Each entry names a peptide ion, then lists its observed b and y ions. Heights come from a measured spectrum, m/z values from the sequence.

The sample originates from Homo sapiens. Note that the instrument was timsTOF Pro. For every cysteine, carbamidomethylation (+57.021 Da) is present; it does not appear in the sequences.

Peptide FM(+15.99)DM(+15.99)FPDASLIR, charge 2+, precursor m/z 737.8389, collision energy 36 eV
288.203	86 = y2
295.111	328 = b2
401.287	106 = y3
410.138	377 = b3
488.319	150 = y4
557.173	377 = b4
559.356	573 = y5
674.383	304 = y6
704.242	29 = b5
771.436	1000 = y7
916.322	51 = b7
918.504	330 = y8
987.359	59 = b8
1065.540	93 = y9
1180.567	152 = y10

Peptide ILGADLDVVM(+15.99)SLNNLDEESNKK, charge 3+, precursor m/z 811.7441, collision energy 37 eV
227.175	805 = b2
284.197	646 = b3
355.234	378 = b4
470.261	854 = b5
476.283	951 = y4
698.372	305 = b7
734.368	622 = y6
769.362	817 = y13^2
797.440	159 = b8
849.395	317 = y7
925.944	963 = y16^2
962.479	134 = y8
982.486	890 = y17^2
1039.999	317 = y18^2
1075.518	732 = y19^2
1076.522	610 = y9
1104.028	708 = y20^2
1130.576	1000 = b11
1160.570	659 = y21^2
1190.565	585 = y10
1303.649	354 = y11

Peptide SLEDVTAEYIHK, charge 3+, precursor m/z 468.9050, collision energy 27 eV
380.703	917 = y6^2
397.256	1000 = y3
445.193	861 = b4
480.761	889 = y8^2
560.319	833 = y4
659.338	708 = y11^2
689.362	361 = y5
760.399	819 = y6
861.446	472 = y7

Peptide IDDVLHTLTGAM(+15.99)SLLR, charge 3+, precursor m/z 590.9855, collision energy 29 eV
229.118	338 = b2
288.203	288 = y2
344.145	468 = b3
397.706	662 = b7^2
401.287	568 = y3
432.734	1000 = y8^2
443.214	561 = b4
454.248	338 = b8^2
488.319	180 = y4
608.329	367 = y11^2
635.354	295 = y5
664.871	669 = y12^2
685.835	921 = b13^2
693.357	532 = b6
706.392	201 = y6
763.413	417 = y7
771.919	561 = y14^2
794.404	719 = b7
829.433	727 = y15^2
864.461	518 = y8
907.488	209 = b8
977.545	72 = y9
1065.557	144 = b10
1078.593	281 = y10
1215.651	72 = y11

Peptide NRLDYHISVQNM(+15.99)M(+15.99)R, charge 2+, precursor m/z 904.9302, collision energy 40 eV
499.262	424 = b4
583.233	577 = y4
662.326	494 = b5
799.385	1000 = b6
897.392	635 = y7
1310.598	141 = y10
1340.671	318 = b11

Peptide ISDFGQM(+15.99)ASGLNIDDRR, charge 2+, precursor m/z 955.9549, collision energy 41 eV
331.220	802 = y2
446.247	360 = y3
520.240	360 = b5
561.274	593 = y4
648.299	779 = b6
788.401	116 = y6
795.334	1000 = b7

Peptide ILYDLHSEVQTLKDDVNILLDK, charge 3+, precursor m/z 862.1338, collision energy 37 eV
227.175	172 = b2
375.224	234 = y3
390.239	383 = b3
486.245	469 = b8^2
488.308	492 = y4
505.266	742 = b4
586.830	391 = y10^2
601.392	648 = y5
618.350	477 = b5
650.333	422 = b11^2
693.896	375 = y12^2
755.409	234 = b6
807.459	352 = y14^2
814.503	445 = y7
828.436	328 = b14^2
871.980	375 = y15^2
915.496	1000 = y16^2
971.483	250 = b8
984.026	219 = y17^2
1040.568	180 = y18^2
1044.557	328 = y9
1070.552	461 = b9
1098.081	414 = y19^2
1162.131	578 = b20^2
1172.652	281 = y10
1179.613	375 = y20^2
1198.610	195 = b10
1236.155	367 = y21^2
1299.658	219 = b11
1412.742	94 = b12

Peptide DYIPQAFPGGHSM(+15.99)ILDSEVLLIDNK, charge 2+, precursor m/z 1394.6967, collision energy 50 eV
261.156	875 = y2
376.183	766 = y3
392.182	797 = b3
489.267	438 = y4
602.351	828 = y5
688.330	656 = b6
715.435	1000 = y6
814.503	375 = y7
835.398	188 = b7
932.451	422 = b8
989.473	422 = b9